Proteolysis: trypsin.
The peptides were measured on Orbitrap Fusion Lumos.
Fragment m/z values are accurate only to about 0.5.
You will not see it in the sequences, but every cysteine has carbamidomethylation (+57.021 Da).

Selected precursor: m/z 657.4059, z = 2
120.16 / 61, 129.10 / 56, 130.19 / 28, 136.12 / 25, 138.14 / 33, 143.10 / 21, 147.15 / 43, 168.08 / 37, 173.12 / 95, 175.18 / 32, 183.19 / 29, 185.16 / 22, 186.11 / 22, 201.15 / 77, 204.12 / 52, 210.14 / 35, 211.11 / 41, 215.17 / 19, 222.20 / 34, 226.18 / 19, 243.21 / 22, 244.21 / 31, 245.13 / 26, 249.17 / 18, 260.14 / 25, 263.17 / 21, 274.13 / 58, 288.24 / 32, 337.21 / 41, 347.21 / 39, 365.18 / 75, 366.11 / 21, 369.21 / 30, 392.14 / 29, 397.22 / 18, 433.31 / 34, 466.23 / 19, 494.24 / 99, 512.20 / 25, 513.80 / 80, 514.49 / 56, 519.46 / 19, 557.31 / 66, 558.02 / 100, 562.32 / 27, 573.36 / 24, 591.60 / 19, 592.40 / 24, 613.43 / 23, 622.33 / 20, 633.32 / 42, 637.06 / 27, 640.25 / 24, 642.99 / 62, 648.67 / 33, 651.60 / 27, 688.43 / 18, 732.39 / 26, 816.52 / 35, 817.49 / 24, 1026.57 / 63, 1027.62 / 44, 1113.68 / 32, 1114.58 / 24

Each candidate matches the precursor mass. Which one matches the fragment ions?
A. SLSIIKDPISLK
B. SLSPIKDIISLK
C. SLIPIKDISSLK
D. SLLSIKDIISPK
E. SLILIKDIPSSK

Answer: B
Count of matched b and y ions: 11 for A, 13 for B, 7 for C, 7 for D and 6 for E.

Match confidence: 99%
Fragment matches:
129.10,y1-H2O
147.15,y1
173.12,a2
183.19,b2-H2O
201.15,b2
243.21,y2-NH3
260.14,a3 or y2
288.24,b3
347.21,y3
513.80,y9^2
557.31,y10^2
573.36,y5
648.67,prec-H2O^2
688.43,y6
816.52,y7
1026.57,y9
1027.62,y9 iso1
1113.68,y10
1114.58,y10 iso1